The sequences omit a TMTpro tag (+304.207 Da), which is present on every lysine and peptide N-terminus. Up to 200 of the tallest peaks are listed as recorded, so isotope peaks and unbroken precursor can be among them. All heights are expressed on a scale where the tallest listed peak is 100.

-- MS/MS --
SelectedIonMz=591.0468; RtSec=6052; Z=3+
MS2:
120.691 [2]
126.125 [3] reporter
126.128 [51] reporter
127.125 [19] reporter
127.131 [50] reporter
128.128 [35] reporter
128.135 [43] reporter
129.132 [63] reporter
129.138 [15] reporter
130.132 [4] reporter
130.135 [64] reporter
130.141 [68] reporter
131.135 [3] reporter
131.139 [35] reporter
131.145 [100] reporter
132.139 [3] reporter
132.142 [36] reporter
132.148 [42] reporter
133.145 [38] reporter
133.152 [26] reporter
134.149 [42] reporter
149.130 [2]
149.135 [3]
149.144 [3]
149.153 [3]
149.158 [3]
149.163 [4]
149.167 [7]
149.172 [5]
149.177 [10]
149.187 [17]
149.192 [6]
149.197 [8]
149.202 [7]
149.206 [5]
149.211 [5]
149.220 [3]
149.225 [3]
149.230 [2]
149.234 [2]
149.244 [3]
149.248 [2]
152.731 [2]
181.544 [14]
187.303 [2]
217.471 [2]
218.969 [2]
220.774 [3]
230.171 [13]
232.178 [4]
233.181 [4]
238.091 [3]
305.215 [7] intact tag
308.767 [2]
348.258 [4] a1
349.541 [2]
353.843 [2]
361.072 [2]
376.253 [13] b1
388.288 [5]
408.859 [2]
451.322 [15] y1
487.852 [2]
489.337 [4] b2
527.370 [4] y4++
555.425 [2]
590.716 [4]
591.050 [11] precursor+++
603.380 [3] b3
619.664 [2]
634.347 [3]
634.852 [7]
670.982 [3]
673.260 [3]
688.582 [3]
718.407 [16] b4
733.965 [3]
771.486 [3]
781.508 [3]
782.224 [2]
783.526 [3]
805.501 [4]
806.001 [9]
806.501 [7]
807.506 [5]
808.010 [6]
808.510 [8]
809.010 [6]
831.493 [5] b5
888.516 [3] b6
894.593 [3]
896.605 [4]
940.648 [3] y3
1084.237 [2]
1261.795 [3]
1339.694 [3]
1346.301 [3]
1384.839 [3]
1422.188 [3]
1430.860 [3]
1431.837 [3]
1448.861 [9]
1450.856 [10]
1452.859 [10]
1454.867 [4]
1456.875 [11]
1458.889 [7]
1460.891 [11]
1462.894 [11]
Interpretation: ALNDLGKK, 99%
Chemical formula: C61[13C]21H142N14[15N]6O21
Calculated monoisotopic mass: 1770.1185 Da
Error: +0.0 ppm
Bond coverage: 7 of 7
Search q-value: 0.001
Protein: Heat shock 70 kDa protein 4L (Hspa4l, P48722)
Organism: Mus musculus
Measured neutral mass: 1770.119 Da

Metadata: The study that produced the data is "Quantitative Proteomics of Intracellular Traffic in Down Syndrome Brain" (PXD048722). The sample was taken from Mus musculus. Conditions of this sample: strain: Ts65Dn x B6C3F1 offspring; material: cerebral cortex synaptic fraction; extract: Triton-insoluble synaptic fraction. Peptides were produced with trypsin as the protease. Instrument = Orbitrap Fusion.